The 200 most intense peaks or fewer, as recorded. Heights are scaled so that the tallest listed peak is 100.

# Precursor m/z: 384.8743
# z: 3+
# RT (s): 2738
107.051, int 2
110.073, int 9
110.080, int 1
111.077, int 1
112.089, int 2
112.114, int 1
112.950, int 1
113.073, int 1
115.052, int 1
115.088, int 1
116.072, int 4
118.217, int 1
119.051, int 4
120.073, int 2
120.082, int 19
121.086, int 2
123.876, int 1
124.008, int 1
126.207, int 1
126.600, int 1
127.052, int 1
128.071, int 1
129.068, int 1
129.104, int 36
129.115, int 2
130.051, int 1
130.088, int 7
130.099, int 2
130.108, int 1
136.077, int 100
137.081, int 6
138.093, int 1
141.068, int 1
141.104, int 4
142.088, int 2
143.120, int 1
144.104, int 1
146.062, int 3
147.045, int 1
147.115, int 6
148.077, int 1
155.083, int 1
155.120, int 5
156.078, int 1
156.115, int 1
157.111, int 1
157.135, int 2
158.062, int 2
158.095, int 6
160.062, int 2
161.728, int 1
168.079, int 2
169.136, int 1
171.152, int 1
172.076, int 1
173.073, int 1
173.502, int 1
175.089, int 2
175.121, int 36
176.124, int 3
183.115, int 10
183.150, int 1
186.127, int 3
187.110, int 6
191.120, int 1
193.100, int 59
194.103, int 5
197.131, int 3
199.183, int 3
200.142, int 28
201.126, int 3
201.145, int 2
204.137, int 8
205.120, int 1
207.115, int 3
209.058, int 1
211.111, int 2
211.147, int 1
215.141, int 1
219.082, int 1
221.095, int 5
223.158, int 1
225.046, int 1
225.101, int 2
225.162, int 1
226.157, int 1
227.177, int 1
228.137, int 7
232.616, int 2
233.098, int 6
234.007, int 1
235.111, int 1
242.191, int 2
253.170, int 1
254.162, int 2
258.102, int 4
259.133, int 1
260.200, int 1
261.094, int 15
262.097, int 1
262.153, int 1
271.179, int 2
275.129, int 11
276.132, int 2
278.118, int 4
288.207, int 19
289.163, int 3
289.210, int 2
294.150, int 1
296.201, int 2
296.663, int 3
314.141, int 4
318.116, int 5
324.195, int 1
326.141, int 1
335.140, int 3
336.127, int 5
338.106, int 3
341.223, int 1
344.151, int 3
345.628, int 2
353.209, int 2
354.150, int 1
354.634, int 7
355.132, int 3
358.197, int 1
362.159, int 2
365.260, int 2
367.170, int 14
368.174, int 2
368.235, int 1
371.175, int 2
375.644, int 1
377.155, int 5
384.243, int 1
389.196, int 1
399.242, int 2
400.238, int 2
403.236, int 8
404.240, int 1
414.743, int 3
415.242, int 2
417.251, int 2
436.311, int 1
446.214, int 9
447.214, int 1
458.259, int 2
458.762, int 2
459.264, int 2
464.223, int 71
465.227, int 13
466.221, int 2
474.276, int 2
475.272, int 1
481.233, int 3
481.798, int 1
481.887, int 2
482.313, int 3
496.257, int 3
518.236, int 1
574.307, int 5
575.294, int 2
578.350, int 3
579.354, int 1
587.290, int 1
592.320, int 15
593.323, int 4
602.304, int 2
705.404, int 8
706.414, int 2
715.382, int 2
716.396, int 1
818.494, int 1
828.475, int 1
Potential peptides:
* GYNLLKPM(+31.99)GK	probable
Molecular formula: C51H85N13O15S
Mass error: +0.2 ppm
Backbone bonds with an ion: 8 of 9
Observed mass: 1151.601 Da
Residues whose order the peaks leave open: G1-Y2
Explained peaks:
136.077,imm Y
464.223,y(4)
193.100,a(2)
129.104,y(1)-H2O
200.142,int NL-CO
592.320,y(5)
261.094,int PM(+31.99)
367.170,y(3)
465.227,y(4) 13C
446.214,y(4)-H2O
204.137,y(2)
705.404,y(6)
228.137,int NL
130.088,y(1)-NH3
187.110,y(2)-NH3
137.081,imm Y 13C
147.115,y(1)
233.098,int PM(+31.99)-CO
194.103,a(2) 13C
221.095,b(2)
318.116,b(3)-NH3
593.323,y(5) 13C
278.118,int YN
199.183,int LL-CO
186.127,y(2)-H2O
335.140,b(3)
296.663,y(5)++
458.259,y(8)-NH3++
353.209,y(6)++
706.414,y(6) 13C
368.174,y(3) 13C
242.191,int LK
575.294,y(5)-NH3
201.145,int NL-CO 13C
458.762,y(8)-NH3++ 13C
232.616,y(4)++
459.264,y(8)-NH3++ 13C2
447.214,y(4)-H2O 13C
341.223,int NLL
262.097,int PM(+31.99) 13C
226.157,int KP
818.494,y(7)
227.177,int LL

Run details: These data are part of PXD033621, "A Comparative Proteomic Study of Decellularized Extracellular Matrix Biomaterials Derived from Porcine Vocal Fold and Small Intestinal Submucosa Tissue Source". Taxon: Sus scrofa. Sample details: material: small intestinal submucosa; treatment: decellularized (commercial). The protease used was trypsin. Analysis was carried out on Orbitrap Fusion.